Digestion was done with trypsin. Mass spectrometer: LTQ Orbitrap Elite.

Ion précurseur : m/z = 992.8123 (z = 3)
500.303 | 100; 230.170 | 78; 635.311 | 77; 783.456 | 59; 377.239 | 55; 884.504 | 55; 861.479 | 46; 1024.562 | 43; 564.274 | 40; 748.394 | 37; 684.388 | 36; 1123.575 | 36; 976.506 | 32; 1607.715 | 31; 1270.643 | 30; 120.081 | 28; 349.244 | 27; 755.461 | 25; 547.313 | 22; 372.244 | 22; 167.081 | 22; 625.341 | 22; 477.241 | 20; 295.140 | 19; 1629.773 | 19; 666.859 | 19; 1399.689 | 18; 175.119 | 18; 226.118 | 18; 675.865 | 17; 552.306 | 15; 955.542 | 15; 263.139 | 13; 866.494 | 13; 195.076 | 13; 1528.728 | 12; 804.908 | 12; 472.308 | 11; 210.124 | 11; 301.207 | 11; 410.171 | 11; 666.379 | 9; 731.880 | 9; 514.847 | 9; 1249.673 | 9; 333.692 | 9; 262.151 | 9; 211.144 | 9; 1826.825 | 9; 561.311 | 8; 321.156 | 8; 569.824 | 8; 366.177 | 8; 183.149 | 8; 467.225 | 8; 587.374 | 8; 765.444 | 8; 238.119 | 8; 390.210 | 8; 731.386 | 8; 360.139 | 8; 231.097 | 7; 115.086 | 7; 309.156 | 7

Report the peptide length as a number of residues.
Length: 25 residues.

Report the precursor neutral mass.
Computed: 2975.415 Da. Method: (m/z − 1.00728) × 3.

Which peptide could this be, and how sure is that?
[TMT6plex]-AAQPSVTAS[Phospho]PQTEEFFDLIASSQSR, probability 0.99

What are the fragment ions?
500.303  b3+
230.170  tag ion
635.311  y6+
783.456  b6+
884.504  b7+
861.479  y8+
1024.562  b9-H3PO4+
564.274  y5+
748.394  y7+
684.388  b5+
1123.575  y10+
976.506  y9+
1270.643  y11+
120.081  Imm-F
755.461  a6+
372.244  b2+
477.241  y4+
1629.773  y14+
1399.689  y12+
175.119  y1+
226.118  int(QP)
955.542  b8+
866.494  b7-H2O+
1528.728  y13+
472.308  a3+
301.207  b1+
410.171  int(FFD)
666.379  b5-H2O+
1249.673  b11-H3PO4+
262.151  y2+
765.444  b6-H2O+
390.210  y3+
360.139  int(TEE)
231.097  int(TE)
309.156  y6-H2O++